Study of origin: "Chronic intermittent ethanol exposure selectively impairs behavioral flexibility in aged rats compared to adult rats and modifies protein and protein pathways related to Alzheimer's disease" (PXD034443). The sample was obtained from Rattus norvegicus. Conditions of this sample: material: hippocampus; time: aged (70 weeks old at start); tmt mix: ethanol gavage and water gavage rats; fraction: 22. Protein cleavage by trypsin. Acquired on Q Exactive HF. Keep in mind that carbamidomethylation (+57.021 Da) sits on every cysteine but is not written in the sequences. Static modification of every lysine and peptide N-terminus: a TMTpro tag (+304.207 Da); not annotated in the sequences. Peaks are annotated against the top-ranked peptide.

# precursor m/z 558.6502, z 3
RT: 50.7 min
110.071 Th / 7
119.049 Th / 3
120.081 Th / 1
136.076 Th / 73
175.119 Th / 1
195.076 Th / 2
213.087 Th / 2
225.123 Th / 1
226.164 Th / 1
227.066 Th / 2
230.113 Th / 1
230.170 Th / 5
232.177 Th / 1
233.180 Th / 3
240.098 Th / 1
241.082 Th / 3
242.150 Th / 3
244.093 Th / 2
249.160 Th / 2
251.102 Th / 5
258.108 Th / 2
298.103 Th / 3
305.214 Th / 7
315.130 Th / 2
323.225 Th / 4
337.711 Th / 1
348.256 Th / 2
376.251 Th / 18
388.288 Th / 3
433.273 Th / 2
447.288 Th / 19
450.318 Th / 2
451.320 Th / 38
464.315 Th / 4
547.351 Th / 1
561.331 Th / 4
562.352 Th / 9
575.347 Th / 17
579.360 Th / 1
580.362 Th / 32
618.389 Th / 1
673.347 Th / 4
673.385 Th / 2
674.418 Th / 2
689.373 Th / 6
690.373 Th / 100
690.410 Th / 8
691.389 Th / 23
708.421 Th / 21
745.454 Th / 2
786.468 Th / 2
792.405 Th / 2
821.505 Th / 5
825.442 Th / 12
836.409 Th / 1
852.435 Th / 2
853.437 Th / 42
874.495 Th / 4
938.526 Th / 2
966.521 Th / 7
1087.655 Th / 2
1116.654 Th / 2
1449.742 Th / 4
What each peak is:
ion	m/z
y1	451.32
y1(2+)	226.16
y2	580.36
y3	708.42
y4	821.51
b1	376.25
b2	447.29
b3	575.35
b4	690.37
b5	853.44
b6	966.52
y2-H2O	562.35
y3-H2O	690.41
y3-NH3	691.39
b4-NH3	673.35
b5-NH3	836.41
a1	348.26
a3	547.35
a5	825.44
a6	938.53
QE-CO internal	230.11
QE-H2O internal	240.10
LQ internal	242.15
QD internal	244.09
QE internal	258.11
AQD internal	315.13
immonium Y	136.08
tag ion	305.21
Top candidate: AAQDYLQEK (99%)
Mods: only the fixed ones
Chemical formula: C62[13C]14H122N14[15N]4O23
Calculated mass: 1672.9281 Da
Precursor error: +0.4 ppm
Share of listed intensity explained: 83%
Protein match: HEAT repeat containing 5B (Heatr5b, A0ABK0LGW6)
Protein positions: 1679-1687
Species: Rattus norvegicus
Observed mass: 1672.929 Da
Residues the ladder does not order: none